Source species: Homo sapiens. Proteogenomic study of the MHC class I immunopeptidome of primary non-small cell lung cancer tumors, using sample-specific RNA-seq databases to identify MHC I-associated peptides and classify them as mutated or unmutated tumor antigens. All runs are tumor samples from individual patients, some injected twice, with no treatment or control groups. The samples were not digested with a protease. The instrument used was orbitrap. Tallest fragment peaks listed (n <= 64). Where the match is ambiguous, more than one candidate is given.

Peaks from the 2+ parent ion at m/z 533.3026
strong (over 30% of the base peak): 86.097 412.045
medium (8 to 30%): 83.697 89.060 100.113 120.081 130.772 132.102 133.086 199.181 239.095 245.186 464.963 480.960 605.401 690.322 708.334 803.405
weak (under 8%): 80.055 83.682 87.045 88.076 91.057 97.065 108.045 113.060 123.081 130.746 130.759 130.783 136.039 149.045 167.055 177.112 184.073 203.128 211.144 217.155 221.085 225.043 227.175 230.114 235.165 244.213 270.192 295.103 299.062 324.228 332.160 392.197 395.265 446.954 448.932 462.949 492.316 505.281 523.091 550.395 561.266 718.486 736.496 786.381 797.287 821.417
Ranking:
  TQSPFFLLL (confidence 98%)
Monoisotopic mass: 1064.5906 Da; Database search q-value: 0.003; Source protein: Mucin-1 (MUC1, P15941); Taxon: Homo sapiens; Order taken from the database: T1-Q2, S3-F5
Labelled peaks: 132.10 [y1], 245.19 [y2], 230.11 [b2], 561.27 [b5], 708.33 [b6], 821.42 [b7], 227.18 [y2-18], 690.32 [b6-18], 803.41 [b7-18], 332.16 [int(SPF)], 392.20 [int(PFF)], 505.28 [int(PFFL)], 86.10 [imm L/I], 120.08 [imm F]